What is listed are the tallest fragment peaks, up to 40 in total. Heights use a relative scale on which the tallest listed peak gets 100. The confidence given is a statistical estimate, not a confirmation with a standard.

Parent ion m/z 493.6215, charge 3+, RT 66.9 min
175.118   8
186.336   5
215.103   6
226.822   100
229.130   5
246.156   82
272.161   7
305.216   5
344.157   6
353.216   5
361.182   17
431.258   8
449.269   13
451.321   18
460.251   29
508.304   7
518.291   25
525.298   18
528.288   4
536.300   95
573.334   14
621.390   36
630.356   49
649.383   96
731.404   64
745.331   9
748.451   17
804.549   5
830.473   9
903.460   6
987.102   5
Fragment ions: {"b4+": 649.383, "b3+": 536.300, "y2+": 246.156, "y7+": 731.404, "y6+": 630.356, "a4+": 621.390, "y4+": 460.251, "b3-H2O+": 518.291, "b5+": 748.451, "y3+": 361.182, "y5+": 573.334, "b2+": 449.269, "y8+": 830.473, "y1+": 175.118, "b2-H2O+": 431.258, "a3+": 508.304, "int(TGI)": 272.161, "y3-NH3+": 344.157, "int(VD)": 215.103, "cleaved tag": 305.216, "y2-NH3+": 229.130}
Best match: [TMTpro]-GSSLVTGIVDAR
Confidence: 0.99
Molecular formula: C57[13C]7H112N16[15N]2O21; Theoretical neutral mass: 1477.8425 Da; Share of listed intensity explained: 77%; Bonds covered: 10 of 11; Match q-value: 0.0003; Order not shown by the fragments: G1-S2

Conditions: Proteolysis was carried out with trypsin. Instrument for these spectra: Orbitrap Fusion Lumos.